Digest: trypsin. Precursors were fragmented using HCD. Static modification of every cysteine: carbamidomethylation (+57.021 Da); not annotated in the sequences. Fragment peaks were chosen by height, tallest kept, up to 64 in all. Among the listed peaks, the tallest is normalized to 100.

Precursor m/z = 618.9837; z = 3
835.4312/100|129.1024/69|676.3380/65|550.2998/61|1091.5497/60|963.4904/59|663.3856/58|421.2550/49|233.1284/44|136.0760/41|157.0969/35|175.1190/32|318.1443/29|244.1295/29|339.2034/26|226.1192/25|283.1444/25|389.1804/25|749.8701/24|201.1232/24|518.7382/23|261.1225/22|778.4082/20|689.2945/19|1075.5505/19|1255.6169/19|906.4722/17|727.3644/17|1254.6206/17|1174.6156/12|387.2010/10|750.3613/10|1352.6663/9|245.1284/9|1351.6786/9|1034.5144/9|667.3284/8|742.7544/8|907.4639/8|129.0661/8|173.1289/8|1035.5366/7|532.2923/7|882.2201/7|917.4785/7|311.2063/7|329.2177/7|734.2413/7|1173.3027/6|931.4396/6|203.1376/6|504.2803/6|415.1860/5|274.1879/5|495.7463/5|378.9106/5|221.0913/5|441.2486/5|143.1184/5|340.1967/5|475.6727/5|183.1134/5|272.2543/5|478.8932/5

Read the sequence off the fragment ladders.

A neutral mass of 1853.929 Da follows from the precursor at m/z 618.9837 with charge 3+.

The y ions, taken from the C-terminus, build up from water plus a proton (19.018):
y1 175.1190: +156.1012 = R
y2 274.1879: +99.0689 = V
y3 421.2550: +147.0671 = F
y4 550.2998: +129.0448 = E
y5 663.3856: +113.0858 = L/I
y6 778.4082: +115.0226 = D
y7 835.4312: +57.0230 = G
y8 906.4722: +71.0410 = A
y9 963.4904: +57.0182 = G
y10 1034.5144: +71.0240 = A
y11 1091.5497: +57.0353 = G
y12 1254.6206: +163.0709 = Y
y13 1351.6786: +97.0580 = P
Spacing between the final y ion and MH+: 503.26 = a gap, left open

We read the b series from the N-terminus, starting from a proton (1.007):
b ion 157.0969: +156.0896 = possibly R, or G + V
b ion 244.1295: +87.0326 = S
b ion 504.2803: +260.1508 = possibly F + L/I

These steps get as far as {156.0896}S{260.1508}PYGAGAGDLEFVR, leaving the gaps open. Leu and Ile weigh the same, so both are written L.

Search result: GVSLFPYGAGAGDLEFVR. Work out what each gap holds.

156.0896 Da is GV, whose residues add up to 156.090.
260.1508 Da is LF, whose residues add up to 260.152.
The peptide's calculated mass is 1853.931 Da.

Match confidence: 99%
Annotated peaks: 175.1190 -> y1, 274.1879 -> y2, 421.2550 -> y3, 550.2998 -> y4, 663.3856 -> y5, 778.4082 -> y6, 835.4312 -> y7, 906.4722 -> y8, 963.4904 -> y9, 1034.5144 -> y10, 1091.5497 -> y11, 1254.6206 -> y12, 1351.6786 -> y13, 676.3380 -> y13(2+), 749.8701 -> y14(2+), 157.0969 -> b2, 244.1295 -> b3, 504.2803 -> b5, 532.2923 -> y4-18, 667.3284 -> y13-18(2+), 226.1192 -> b3-18, 339.2034 -> b4-18, 129.1024 -> a2, 129.0661 -> internal GA, 173.1289 -> internal SL-28, 183.1134 -> internal SL-18, 201.1232 -> internal SL, 221.0913 -> internal YG, 233.1284 -> internal PY-28, 245.1284 -> internal FP, 261.1225 -> internal PY, 318.1443 -> internal PYG, 389.1804 -> internal PYGA, 415.1860 -> internal GDLE, 136.0760 -> Imm-Y, 1255.6169 -> y12 iso1